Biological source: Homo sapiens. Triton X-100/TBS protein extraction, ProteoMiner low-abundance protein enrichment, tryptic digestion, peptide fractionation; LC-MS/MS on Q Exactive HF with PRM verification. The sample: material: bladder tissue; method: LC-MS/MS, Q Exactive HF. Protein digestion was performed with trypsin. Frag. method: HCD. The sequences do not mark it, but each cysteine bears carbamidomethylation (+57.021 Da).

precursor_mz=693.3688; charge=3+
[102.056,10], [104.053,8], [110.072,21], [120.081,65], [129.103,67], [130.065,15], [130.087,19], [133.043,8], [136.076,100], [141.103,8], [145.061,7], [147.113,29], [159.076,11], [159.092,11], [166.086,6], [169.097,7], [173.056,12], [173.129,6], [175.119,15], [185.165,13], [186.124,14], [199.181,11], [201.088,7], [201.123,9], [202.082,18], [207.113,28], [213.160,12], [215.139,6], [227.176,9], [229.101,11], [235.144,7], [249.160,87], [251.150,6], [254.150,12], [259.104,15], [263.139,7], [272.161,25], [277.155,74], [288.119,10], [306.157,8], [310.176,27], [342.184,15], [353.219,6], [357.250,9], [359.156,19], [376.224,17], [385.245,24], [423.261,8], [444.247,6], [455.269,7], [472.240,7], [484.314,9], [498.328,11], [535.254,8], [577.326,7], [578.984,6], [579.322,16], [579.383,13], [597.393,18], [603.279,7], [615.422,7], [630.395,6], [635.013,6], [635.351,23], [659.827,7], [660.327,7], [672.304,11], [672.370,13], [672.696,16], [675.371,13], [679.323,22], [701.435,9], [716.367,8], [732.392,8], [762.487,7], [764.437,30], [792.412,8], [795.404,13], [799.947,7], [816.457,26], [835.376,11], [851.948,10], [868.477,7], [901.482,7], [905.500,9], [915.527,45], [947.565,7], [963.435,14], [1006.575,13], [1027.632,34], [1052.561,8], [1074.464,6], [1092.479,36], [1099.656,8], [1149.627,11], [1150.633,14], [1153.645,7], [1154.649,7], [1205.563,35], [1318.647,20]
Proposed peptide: LYVLSALLIEQYHEQMK, high
Modified residues: none | Error: -3.5 ppm | Intensity explained: 42% | Bonds covered: 11 of 16 | Organism: Homo sapiens | Observed mass: 2077.085 Da
Peaks accounted for:
m/z 102.056: immonium E
m/z 104.053: immonium M
m/z 110.072: immonium H
m/z 129.103: y1-H2O
m/z 130.087: y1-NH3
m/z 136.076: immonium Y
m/z 147.113: y1
m/z 249.160: a2
m/z 254.150: int LSA-H2O
m/z 272.161: int LSA
m/z 277.155: b2
m/z 376.224: b3
m/z 385.245: int LSAL
m/z 535.254: y4
m/z 603.279: y9^2
m/z 659.827: y10^2
m/z 660.327: y10^2 13C
m/z 716.367: y11^2
m/z 795.404: y13^2
m/z 835.376: y6
m/z 851.948: y14^2
m/z 901.482: y15^2
m/z 963.435: y7
m/z 1074.464: y8-H2O
m/z 1092.479: y8
m/z 1205.563: y9
m/z 1318.647: y10